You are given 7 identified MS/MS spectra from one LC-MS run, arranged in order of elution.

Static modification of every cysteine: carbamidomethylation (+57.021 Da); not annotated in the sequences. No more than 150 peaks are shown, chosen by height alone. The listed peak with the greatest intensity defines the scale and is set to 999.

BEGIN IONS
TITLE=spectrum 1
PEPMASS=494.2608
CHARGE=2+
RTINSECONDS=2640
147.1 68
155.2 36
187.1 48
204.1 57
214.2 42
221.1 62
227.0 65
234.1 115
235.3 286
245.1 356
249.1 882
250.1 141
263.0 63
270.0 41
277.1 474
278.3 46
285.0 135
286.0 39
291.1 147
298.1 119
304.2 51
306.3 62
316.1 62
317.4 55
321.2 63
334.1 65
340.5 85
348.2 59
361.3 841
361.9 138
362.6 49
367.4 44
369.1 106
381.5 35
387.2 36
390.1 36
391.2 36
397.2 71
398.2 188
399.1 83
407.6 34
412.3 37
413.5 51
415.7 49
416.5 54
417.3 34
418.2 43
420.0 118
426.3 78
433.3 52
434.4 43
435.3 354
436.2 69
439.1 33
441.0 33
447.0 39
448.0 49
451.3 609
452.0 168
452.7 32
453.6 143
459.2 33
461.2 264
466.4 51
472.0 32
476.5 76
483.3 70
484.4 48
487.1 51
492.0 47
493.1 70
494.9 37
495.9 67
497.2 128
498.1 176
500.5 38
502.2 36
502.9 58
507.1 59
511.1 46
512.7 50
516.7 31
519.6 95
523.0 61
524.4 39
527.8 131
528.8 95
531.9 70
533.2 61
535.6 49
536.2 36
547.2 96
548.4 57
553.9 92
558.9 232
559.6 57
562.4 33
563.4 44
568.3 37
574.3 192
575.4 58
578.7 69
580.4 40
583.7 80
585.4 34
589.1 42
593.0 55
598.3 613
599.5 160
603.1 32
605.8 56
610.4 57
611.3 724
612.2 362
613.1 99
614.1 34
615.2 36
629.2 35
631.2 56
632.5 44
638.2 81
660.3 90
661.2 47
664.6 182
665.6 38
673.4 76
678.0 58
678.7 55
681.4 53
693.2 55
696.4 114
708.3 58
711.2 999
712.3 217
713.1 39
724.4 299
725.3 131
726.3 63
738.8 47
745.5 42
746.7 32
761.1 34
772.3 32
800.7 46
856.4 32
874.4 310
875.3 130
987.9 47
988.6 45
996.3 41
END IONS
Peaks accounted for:
ion	m/z
y1 +K	147.1
y2 +S	234.1
y3 +S	321.2
y5 +GG	435.3
y6 +Y	598.3
y7 +L	711.2
y8 +Y	874.4
b2 +IY	277.1
b3 +L	390.1
b5 +YG	610.4
a2	249.1
y5 iso1	436.2
y6 iso1	599.5
y7 iso1	712.3
y8 iso1	875.3
Possible peptides:
1. IYLYGGSSK (0.99)
Molecular formula: C46H70N10O14
Matched intensity: 27%
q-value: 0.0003
Protein match: Type IV pilus assembly protein PilM (HMPREF0389_00416, D6GS60)
Protein positions: 410-418
Protein's organism: Filifactor alocis

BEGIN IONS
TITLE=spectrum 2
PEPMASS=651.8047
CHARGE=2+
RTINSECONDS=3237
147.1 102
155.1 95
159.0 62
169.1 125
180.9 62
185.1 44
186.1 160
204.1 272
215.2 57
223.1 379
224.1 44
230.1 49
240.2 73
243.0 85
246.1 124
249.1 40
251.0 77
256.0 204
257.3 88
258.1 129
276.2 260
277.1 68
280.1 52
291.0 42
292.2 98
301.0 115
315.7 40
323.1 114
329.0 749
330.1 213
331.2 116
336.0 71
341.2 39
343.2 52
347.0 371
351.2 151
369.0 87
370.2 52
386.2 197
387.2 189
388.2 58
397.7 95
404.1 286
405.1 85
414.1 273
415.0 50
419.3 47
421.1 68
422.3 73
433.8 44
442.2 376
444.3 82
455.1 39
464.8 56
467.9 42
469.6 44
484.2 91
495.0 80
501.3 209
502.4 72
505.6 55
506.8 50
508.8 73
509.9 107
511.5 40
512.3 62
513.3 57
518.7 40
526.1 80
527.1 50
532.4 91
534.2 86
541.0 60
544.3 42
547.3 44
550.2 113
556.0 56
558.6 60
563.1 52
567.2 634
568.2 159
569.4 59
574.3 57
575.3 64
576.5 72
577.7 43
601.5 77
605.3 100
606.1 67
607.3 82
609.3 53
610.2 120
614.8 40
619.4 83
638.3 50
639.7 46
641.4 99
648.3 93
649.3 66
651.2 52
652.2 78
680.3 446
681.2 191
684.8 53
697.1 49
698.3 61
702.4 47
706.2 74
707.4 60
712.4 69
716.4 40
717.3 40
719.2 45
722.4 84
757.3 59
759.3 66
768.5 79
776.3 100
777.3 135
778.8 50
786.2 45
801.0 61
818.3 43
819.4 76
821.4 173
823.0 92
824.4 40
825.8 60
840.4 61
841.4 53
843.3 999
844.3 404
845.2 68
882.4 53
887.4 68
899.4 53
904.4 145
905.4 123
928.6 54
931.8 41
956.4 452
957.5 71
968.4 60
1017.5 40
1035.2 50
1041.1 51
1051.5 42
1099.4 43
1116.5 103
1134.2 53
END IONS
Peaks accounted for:
ion	m/z
y1 +K	147.1
y2 +E	276.2
y3 +Q	404.1
y4 +Y	567.2
y5 +L	680.3
y6 +Y	843.3
y7 +I	956.4
y8 +C	1116.5
b3 +EGC	347.0
b7	899.4
y2-H2O	258.1
y3-H2O	386.2
y4-NH3	550.2
y8-NH3	1099.4
b2-H2O	169.1
b3-H2O	329.0
b4-H2O	442.2
b5-H2O	605.3
a2	159.0
y3 iso1	405.1
y4 iso1	568.2
y5 iso1	681.2
y6 iso1	844.3
y7 iso1	957.5
Possible peptides:
1. EGCIYLYQEK (0.99)
Molecular formula: C58H87N13O19S
Matched intensity: 40%
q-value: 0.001
Protein match: DUF5301 domain-containing protein (HMPREF0389_00675, D6GPQ2)
Protein positions: 103-112
Protein's organism: Filifactor alocis

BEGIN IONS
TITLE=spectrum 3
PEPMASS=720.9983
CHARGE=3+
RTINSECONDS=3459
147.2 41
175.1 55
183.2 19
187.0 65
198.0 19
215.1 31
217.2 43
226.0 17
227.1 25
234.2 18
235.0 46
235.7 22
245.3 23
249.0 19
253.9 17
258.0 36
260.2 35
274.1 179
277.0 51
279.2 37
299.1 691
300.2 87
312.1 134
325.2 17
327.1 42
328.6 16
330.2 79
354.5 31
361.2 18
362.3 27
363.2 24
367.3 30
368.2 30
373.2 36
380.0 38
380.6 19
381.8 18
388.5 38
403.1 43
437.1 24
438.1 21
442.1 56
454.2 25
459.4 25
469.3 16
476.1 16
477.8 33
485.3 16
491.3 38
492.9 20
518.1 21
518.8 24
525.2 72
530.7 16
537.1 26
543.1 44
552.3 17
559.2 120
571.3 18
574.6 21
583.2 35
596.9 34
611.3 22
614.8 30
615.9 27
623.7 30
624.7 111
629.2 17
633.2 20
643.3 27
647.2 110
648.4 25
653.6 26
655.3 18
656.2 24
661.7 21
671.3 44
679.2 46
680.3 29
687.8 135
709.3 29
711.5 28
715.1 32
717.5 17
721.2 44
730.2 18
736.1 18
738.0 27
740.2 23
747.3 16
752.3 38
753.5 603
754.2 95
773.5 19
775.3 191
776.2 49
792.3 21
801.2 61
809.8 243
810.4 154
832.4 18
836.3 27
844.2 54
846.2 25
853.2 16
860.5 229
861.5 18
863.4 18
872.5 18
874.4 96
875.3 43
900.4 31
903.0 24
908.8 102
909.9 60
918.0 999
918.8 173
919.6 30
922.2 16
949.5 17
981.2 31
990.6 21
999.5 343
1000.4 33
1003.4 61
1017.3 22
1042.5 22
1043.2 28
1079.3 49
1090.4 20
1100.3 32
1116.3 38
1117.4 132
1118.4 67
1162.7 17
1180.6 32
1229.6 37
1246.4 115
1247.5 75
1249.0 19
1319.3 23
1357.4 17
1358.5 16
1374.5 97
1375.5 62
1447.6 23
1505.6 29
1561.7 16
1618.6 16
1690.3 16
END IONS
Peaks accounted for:
ion	m/z
y1 +R	175.1
y2 +V	274.1
y3 +E	403.1
y4 +D	518.1
y5 +E	647.2
y6 +K	775.3
y7 +V	874.4
y8 +E	1003.4
y9 +N	1117.4
y9 2+	559.2
y10 +E	1246.4
y10 2+	623.7
y11 +Q	1374.5
y11 2+	687.8
y12 +M	1505.6
y12 2+	753.5
y13 2+ +L	809.8
y14 2+ +T	860.5
y15 2+ +D	918.0
y16 2+ +Y	999.5
b2 +YY	327.1
b3 +D	442.1
b4 +T	543.1
b5 +L	656.2
y15-H2O 2+	908.8
a2	299.1
y5 iso1	648.4
y6 iso1	776.2
y7 iso1	875.3
y9 iso1	1118.4
y10 iso1	1247.5
y11 iso1	1375.5
Possible peptides:
1. YYDTLMQENEVKEDEVR (0.99)
Molecular formula: C92H141N23O35S
Matched intensity: 57%
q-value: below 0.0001
Protein match: PPIC-type PPIASE domain protein (HMPREF0389_00275, D6GRR9)
Protein positions: 149-165
Protein's organism: Filifactor alocis

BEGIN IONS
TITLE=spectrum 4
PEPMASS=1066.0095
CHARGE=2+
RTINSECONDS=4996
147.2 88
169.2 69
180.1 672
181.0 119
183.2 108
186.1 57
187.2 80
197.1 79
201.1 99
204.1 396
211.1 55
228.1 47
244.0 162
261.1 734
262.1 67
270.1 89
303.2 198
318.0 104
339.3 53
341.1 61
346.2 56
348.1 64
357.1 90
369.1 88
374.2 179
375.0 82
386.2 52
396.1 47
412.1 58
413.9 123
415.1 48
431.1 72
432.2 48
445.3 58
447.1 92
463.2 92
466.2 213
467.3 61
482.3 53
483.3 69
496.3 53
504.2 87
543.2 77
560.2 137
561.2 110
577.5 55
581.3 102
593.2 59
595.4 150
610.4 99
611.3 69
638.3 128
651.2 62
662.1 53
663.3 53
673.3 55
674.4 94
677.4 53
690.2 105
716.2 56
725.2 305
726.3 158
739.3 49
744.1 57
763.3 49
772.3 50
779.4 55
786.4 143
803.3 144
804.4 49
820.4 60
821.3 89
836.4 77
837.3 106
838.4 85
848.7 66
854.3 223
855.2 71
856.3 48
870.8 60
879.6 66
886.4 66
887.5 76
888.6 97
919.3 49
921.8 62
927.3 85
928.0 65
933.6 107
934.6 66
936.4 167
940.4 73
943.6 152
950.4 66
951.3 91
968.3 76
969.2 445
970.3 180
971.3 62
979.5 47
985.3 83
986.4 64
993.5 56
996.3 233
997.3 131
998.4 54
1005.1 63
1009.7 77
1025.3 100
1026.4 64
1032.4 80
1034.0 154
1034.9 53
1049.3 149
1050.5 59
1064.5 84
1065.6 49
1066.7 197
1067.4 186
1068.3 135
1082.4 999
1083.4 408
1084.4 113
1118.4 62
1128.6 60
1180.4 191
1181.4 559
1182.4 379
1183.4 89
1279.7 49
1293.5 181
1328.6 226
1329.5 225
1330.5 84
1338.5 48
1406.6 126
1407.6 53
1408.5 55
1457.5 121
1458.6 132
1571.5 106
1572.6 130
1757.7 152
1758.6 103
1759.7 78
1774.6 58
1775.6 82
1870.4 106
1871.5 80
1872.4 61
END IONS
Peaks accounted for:
ion	m/z
y1 +K	147.2
y2 +G	204.1
y3 +G	261.1
y4 +S	348.1
y5 +D	463.2
y7 +GM	651.2
y8 +Q	779.4
y10 +GC	996.3
y12 +LA	1180.4
y13 +L	1293.5
y14 +I	1406.6
b3 +EVQ	357.1
b7	725.2
b9 +IL	951.3
y2-H2O	186.1
y3-NH3	244.0
b2-H2O	211.1
b8-H2O	820.4
b8-NH3	821.3
a2	201.1
b7 iso1	726.3
y10 iso1	997.3
y14 iso1	1407.6
Possible peptides:
1. EVQPGDVILLAGCQGMDSGGK (0.99)
Molecular formula: C88H147N25O32S2
Matched intensity: 20%
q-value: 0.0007
Protein match: UDP-N-acetylmuramoyl-L-alanyl-D-glutamate--2, 6-diaminopimelate ligase (murE, D6GSN8)
Protein positions: 461-481
Protein's organism: Filifactor alocis

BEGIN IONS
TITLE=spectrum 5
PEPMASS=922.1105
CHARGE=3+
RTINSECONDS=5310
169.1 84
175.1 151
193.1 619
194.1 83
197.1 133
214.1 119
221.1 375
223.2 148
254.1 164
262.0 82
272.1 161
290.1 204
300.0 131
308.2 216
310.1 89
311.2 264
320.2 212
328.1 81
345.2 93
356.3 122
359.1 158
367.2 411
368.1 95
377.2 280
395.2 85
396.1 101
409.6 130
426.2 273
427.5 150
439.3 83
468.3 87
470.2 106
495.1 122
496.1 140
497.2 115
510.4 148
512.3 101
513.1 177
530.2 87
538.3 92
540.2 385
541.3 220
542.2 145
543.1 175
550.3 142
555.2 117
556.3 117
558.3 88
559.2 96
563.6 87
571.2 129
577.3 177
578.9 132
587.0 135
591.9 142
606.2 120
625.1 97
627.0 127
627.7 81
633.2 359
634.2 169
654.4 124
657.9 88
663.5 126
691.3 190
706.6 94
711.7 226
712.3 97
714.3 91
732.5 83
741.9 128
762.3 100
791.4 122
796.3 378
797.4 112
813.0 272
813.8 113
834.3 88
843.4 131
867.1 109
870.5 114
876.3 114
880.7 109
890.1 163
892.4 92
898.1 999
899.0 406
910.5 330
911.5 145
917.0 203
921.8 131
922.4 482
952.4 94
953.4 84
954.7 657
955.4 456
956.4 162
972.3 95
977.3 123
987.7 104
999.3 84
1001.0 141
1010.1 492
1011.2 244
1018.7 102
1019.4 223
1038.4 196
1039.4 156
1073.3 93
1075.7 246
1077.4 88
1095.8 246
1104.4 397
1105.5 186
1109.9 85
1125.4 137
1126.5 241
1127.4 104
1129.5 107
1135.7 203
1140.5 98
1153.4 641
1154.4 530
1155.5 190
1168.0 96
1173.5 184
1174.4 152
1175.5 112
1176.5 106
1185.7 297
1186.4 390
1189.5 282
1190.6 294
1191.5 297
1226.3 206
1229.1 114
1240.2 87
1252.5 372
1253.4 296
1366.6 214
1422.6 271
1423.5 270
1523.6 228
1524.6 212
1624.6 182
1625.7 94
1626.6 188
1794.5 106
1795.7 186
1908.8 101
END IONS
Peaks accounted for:
ion	m/z
y2 +YK	310.1
y3 +G	367.2
y4 +E	496.1
y5 +H	633.2
y6 +Y	796.3
y8 +EI	1038.4
y9 +D	1153.4
y9 2+	577.3
y10 +V	1252.5
y12 +GL	1422.6
y13 2+ +T	762.3
y14 2+ +T	813.0
y16 2+ +GL	898.1
y17 2+ +I	954.7
y18 2+ +Q	1018.7
y19 2+ +N	1075.7
y20 2+ +G	1104.4
y21 2+ +Y	1185.7
y22 2+ +S	1229.1
b2 +GY	221.1
b11	1140.5
y7-NH3	892.4
b3-H2O	290.1
b5-H2O	540.2
a2	193.1
a5	530.2
a10	999.3
y3 iso1	368.1
y5 iso1	634.2
y6 iso1	797.4
y8 iso1	1039.4
y9 iso1	1154.4
y10 iso1	1253.4
y12 iso1	1423.5
Possible peptides:
1. GYSSYGNQIGLTTGLVDEIYHEGYK (0.99)
Molecular formula: C124H182N30O42
Matched intensity: 35%
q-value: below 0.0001
Protein match: Phosphoribosylamine--glycine ligase (purD, D6GSD6)
Protein positions: 811-835
Protein's organism: Filifactor alocis

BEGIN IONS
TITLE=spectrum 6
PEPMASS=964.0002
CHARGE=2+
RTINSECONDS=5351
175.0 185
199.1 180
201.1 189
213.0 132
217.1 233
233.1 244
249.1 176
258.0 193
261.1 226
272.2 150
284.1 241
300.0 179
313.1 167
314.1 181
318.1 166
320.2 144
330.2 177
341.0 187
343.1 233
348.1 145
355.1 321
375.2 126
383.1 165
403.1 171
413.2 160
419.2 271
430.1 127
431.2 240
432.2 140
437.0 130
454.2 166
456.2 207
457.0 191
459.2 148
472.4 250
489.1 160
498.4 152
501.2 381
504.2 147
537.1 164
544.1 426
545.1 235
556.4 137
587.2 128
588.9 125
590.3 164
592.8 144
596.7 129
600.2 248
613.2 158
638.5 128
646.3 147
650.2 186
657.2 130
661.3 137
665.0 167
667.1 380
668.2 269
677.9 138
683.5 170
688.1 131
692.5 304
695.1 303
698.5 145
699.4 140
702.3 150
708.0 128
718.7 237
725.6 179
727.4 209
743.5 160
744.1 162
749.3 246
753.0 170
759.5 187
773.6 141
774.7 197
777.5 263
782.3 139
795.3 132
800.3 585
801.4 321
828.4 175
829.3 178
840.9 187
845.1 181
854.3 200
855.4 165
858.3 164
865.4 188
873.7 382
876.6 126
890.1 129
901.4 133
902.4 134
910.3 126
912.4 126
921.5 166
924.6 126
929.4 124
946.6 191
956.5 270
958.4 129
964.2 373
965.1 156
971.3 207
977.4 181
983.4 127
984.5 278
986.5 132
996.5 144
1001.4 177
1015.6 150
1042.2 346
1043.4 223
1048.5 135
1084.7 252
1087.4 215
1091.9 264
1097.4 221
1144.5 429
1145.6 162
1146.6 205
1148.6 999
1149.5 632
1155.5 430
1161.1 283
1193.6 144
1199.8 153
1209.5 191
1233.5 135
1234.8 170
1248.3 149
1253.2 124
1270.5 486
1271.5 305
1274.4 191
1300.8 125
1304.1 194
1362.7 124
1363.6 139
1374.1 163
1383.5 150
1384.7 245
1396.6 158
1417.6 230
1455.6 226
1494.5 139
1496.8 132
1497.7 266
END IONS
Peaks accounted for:
ion	m/z
y1 +R	175.0
y2 +P	272.2
y3 +F	419.2
y6 +PHF	800.3
y9 +LNQ	1155.5
y10 +D	1270.5
y11 2+ +I	692.5
y12 +L	1496.8
b3 +ADM	318.1
b4 +I	431.2
b5 +L	544.1
y6-H2O	782.3
b3-H2O	300.0
b4-H2O	413.2
y6 iso1	801.4
y10 iso1	1271.5
Possible peptides:
1. ADMILIDLNQPHFFPR (0.90)
Molecular formula: C89H135N23O23S
Matched intensity: 15%
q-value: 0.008
Protein match: 5-methylthioadenosine/S-adenosylhomocysteine deaminase (mtaD, D6GSF6)
Protein positions: 358-373
Protein's organism: Filifactor alocis

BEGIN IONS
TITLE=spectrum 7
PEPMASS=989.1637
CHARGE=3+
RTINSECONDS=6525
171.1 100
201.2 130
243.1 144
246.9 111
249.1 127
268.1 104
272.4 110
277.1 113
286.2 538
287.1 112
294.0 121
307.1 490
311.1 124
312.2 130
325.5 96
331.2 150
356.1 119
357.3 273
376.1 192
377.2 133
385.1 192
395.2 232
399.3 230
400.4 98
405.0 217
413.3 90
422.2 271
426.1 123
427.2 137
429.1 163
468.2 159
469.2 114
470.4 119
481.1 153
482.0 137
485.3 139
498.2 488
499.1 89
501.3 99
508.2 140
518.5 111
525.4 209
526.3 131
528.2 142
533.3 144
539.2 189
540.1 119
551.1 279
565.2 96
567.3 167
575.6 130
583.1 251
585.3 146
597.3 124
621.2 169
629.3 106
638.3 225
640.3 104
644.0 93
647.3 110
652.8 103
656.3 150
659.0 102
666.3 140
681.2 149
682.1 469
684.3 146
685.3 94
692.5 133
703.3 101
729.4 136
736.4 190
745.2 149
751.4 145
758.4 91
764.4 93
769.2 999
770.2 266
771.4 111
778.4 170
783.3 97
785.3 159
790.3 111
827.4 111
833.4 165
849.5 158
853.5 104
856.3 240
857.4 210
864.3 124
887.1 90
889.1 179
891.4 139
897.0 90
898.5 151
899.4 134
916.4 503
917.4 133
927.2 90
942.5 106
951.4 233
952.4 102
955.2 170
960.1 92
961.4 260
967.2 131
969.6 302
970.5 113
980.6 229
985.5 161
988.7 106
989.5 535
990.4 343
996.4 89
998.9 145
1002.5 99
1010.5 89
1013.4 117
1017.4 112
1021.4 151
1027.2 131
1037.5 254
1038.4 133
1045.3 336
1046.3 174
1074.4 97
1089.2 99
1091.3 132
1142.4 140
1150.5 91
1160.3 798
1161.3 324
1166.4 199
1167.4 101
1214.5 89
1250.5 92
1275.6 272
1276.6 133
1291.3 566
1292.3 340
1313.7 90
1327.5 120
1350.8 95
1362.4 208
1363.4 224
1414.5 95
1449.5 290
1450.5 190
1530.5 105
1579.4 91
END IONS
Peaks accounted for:
ion	m/z
y2 +M[Oxidation]K	294.0
y3 +T	395.2
y4 +L	508.2
y5 +L	621.2
y6 +D	736.4
y7 +I	849.5
y8 +M	980.6
y9 +G	1037.5
y10 +E	1166.4
y11 +F	1313.7
y12 +T	1414.5
y18 2+	998.9
b2 +LG	171.1
b4 +AN	356.1
b5 +A	427.2
b7 +VA	597.3
b9 +MQ	856.3
b10 +L	969.6
b10 iso1	970.5
y9 iso1	1038.4
y10 iso1	1167.4
Possible peptides:
1. LGANAVAMQLPIGAEDTFEGMIDLLTM[Oxidation]K (0.99)
Molecular formula: C129H213N31O42S3
Matched intensity: 13%
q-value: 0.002
Protein match: Elongation factor G (fusA, D6GR12)
Protein positions: 155-182
Protein's organism: Filifactor alocis

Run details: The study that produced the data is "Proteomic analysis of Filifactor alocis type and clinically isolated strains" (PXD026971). Sample origin: Filifactor alocis. Digestion was done with trypsin. Instrument = Orbitrap Fusion; fragmentation = HCD. Low-resolution MS/MS; allow 0.5 m/z on fragment masses.